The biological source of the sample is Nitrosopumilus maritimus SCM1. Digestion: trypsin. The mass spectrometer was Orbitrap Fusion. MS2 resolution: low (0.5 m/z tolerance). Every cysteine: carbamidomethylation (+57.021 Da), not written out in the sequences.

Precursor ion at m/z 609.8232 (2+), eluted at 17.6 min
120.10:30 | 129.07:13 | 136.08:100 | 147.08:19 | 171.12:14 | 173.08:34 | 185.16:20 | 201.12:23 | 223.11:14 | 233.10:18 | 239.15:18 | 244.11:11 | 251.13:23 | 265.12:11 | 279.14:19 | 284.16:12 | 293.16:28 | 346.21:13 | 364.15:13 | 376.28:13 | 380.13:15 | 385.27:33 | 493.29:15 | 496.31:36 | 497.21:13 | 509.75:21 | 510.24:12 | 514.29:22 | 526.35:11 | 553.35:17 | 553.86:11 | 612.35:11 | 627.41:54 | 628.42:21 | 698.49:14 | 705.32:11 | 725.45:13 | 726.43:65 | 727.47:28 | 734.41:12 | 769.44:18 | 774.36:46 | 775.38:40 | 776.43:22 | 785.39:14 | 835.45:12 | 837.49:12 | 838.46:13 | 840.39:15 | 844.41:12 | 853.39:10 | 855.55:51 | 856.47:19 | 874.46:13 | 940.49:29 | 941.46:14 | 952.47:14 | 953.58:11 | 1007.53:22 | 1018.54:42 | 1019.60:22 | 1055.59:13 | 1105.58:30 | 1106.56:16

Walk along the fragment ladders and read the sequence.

Precursor (2+) at m/z 609.8232: neutral mass 1217.632 Da.

The y series is read from the C-terminus and starts from water plus a proton (19.018):
y1 147.08: +128.06 = K/Q
y2 284.16: +137.08 = H
y3 385.27: +101.11 = T
y4 514.29: +129.02 = E
y5 627.41: +113.12 = L/I
y6 726.43: +99.02 = V
y7 855.55: +129.12 = E
y8 1018.54: +162.99 = Y
y9 1105.58: +87.04 = S
From: last y ion; to: whole peptide (MH+); difference: 113.06 = L/I

The b series goes from the N-terminus, and its starting value is a proton (1.007):
b2 201.12: +200.11 = a mass that would fit A + E, or L/I + S, or T + V
b3 364.15: +163.03 = Y
b4 493.29: +129.14 = E
b6 705.32: +212.03 = a mass that would fit D + P, or L/I + V

Calculated mass 1217.629 Da; matched peptide LSYEVLETHK. Note that the steps do not separate L from I or K from Q.

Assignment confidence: 0.99
Peak identities:
y1-H2O: 129.07
imm. Y: 136.08
y1: 147.08
a2: 173.08
b2: 201.12
y2: 284.16
b3-H2O: 346.21
b3: 364.15
y3: 385.27
b4: 493.29
y4-H2O: 496.31
y8++: 509.75
y4: 514.29
y9++: 553.35
y5: 627.41
y5 isotope: 628.42
b6: 705.32
y6: 726.43
y6 isotope: 727.47
y7-H2O: 837.49
y7-NH3: 838.46
y7: 855.55
y7 isotope: 856.47
y8: 1018.54
y8 isotope: 1019.60
y9: 1105.58
y9 isotope: 1106.56